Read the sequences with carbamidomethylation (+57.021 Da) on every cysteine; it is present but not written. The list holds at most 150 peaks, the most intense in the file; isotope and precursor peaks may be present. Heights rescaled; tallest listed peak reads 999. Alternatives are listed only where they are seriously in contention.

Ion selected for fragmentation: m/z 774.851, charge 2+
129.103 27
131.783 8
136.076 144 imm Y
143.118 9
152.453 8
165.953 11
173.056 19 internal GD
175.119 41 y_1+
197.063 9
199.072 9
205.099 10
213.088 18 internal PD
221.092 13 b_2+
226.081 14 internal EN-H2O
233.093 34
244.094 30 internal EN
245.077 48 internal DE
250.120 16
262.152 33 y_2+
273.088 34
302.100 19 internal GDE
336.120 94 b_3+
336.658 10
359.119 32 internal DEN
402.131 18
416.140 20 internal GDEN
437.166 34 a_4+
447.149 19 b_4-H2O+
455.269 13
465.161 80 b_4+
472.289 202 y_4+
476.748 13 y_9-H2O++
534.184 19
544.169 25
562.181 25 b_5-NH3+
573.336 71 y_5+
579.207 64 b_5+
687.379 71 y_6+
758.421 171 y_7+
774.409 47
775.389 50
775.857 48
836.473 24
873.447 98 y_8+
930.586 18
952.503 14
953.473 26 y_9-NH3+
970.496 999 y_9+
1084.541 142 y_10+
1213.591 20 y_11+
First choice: YGDENPDANTPLSR - 99%
PTMs: none
Elemental formula: C64H97N19O26
Calculated mass: 1547.6852 Da
Bonds covered: 11 of 13
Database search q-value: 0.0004
Residues the ladder does not order: Y1-G2, P11-L12

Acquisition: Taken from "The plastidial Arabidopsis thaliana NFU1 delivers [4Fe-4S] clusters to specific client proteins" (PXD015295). The sample is from Arabidopsis thaliana. Cleavage enzyme: trypsin. The spectra were recorded on Q Exactive. The peak lists were processed by MaxQuant, which moves fragments of known charge to their 1+ m/z.